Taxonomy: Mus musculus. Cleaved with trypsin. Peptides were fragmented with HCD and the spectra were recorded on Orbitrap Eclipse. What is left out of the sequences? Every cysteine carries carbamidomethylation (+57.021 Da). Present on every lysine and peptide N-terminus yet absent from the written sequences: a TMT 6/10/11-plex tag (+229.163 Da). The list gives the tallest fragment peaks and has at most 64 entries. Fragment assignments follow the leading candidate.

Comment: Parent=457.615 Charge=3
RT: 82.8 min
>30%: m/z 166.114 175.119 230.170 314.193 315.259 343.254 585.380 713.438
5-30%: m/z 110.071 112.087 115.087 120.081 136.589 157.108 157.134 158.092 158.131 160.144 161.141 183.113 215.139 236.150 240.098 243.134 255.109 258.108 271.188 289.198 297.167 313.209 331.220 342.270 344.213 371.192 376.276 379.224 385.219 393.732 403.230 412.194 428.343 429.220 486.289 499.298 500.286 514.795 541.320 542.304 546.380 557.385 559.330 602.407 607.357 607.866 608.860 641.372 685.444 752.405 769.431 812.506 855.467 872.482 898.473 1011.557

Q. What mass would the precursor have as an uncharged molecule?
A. Take the m/z, subtract 1.00728, multiply what remains by 3, and you get 1369.823 Da.

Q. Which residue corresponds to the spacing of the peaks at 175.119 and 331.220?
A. The residue mass of arginine (R) is 156.101, which matches the gap of 156.101.

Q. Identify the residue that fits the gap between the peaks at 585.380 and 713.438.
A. The observed gap, 128.058, agrees with the residue mass of glutamine (Q), 128.059.

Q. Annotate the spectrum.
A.
  175.119 y1 +R
  331.220 y2 +R
  166.114 y2^2
  559.330 y4 +LD
  393.732 y6^2 +QV
  514.795 y8^2 +IE
  343.254 b1 +I
  585.380 b3 +IE
  713.438 b4 +Q
  812.506 b5 +V
  157.108 y1-H2O
  158.092 y1-NH3
  313.209 y2-H2O
  314.193 y2-NH3
  429.220 y3-NH3
  541.320 y4-H2O
  542.304 y4-NH3
  641.372 y5-NH3
  769.431 y6-NH3
  385.219 y6-NH3^2
  898.473 y7-NH3
  1011.557 y8-NH3
  315.259 a1
  428.343 a2
  557.385 a3
  685.444 a4
  215.139 internal IE-CO
  240.098 internal EQ-H2O
  243.134 internal IE
  258.108 internal EQ
  371.192 internal IEQ
  112.087 Imm-R-NH3
  230.170 whole tag

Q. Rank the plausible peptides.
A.
  IIEQVLDRR (0.99)

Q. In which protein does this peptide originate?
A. Vacuolar protein sorting-associated protein 33B (Vps33b, P59016), residues 524 to 532.

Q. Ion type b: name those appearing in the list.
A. b1, b3, b4 and b5.

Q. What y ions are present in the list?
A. y1, y2, y4, y6 and y8.

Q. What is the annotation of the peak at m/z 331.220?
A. What appears at m/z 331.220 is y2, namely the last 2 residues (RR), charge 1+.